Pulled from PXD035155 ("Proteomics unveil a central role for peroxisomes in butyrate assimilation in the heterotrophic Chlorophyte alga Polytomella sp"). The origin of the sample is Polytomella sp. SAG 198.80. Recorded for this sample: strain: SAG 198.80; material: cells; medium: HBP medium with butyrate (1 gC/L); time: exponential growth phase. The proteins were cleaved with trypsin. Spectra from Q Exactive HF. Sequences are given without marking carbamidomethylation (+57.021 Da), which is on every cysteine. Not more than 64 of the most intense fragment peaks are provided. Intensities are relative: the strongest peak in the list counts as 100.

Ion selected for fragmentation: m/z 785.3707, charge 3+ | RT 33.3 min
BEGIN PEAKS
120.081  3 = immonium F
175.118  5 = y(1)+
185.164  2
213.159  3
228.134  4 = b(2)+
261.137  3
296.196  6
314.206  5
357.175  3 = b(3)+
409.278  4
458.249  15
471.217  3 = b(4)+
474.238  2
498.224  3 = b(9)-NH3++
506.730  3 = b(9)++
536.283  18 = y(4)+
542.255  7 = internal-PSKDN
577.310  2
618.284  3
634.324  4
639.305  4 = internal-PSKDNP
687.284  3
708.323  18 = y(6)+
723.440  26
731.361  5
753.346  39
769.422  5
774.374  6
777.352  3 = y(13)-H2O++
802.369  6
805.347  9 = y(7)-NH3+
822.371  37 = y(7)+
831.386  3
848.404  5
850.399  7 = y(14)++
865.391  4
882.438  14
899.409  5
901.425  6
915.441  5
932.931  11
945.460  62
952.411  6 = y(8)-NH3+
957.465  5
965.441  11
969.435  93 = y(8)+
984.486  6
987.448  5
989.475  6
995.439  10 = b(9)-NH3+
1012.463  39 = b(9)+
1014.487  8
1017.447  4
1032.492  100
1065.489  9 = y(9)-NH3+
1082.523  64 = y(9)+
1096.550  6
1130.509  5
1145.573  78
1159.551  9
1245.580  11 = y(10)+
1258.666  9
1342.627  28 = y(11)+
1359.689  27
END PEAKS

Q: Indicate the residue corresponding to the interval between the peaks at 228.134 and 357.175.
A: Gap 129.041: glutamate (E), residue mass 129.043.

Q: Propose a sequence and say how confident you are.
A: LNENPSKDNPYLFNGDFVDR (99%)

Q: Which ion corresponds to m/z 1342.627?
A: Assignment for m/z 1342.627: y(11)+, i.e. the last 11 residues (PYLFNGDFVDR), charge 1+.

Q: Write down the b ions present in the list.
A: b2, b3, b4 and b9.

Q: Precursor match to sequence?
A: Error in ppm: -3.1 (calculated m/z 785.3731).

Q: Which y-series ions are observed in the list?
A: y1, y4, y6, y7, y8, y9, y10, y11 and y14.